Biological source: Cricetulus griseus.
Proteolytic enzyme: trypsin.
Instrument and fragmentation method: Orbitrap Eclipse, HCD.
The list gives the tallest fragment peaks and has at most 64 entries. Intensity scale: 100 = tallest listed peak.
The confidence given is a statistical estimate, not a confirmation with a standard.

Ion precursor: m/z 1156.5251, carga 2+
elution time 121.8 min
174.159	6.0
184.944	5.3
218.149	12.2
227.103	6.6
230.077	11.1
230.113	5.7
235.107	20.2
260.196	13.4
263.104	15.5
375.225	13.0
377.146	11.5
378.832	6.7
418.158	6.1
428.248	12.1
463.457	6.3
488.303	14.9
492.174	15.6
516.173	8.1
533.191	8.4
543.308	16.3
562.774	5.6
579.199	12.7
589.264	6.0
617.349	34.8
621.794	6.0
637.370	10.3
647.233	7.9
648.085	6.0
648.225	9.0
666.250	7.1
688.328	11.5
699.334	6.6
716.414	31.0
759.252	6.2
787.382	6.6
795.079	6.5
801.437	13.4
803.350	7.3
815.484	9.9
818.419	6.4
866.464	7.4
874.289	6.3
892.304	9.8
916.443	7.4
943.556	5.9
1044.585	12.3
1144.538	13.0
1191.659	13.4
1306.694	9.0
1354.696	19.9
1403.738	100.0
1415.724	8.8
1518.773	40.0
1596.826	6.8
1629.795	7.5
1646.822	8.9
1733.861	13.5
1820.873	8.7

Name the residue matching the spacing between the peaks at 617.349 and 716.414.
The distance between the peaks is 99.065, which fits the residue mass of valine (V), 99.068.

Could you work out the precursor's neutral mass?
That works out to 2311.036 Da: (m/z − 1.00728) × 2.

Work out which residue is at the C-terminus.
Lysine, i.e. K.

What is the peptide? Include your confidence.
#1 DFNDSSQDPDFTQVVELDLK, probability 99%

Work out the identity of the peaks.
260.196 [y2 +LK], 375.225 [y3 +D], 488.303 [y4 +L], 617.349 [y5 +E], 716.414 [y6 +V], 815.484 [y7 +V], 943.556 [y8 +Q], 1044.585 [y9 +T], 1191.659 [y10 +F], 1306.694 [y11 +D], 1403.738 [y12 +P], 1518.773 [y13 +D], 1646.822 [y14 +Q], 1733.861 [y15 +S], 1820.873 [y16 +S], 263.104 [b2 +DF], 377.146 [b3 +N], 492.174 [b4 +D], 579.199 [b5 +S], 1629.795 [y14-NH3], 648.225 [b6-H2O], 892.304 [b8-NH3], 235.107 [a2], 230.077 [int ND], 230.113 [int TQ], 418.158 [int DSSQ], 428.248 [int TQVV], 589.264 [int PDFTQ], 688.328 [int PDFTQV]

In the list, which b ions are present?
b2, b3, b4 and b5.

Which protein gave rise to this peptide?
Cytoplasmic aconitate hydratase (H671_2g6033, A0A061IHU7), residues 372 to 391 (not unique: other genes encoding it, 2).

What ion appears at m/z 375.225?
The annotation at m/z 375.225 is y3, which stands for the last 3 residues (DLK), charge 1+.

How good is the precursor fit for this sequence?
We calculate m/z 1156.5319, so the error is -5.9 ppm.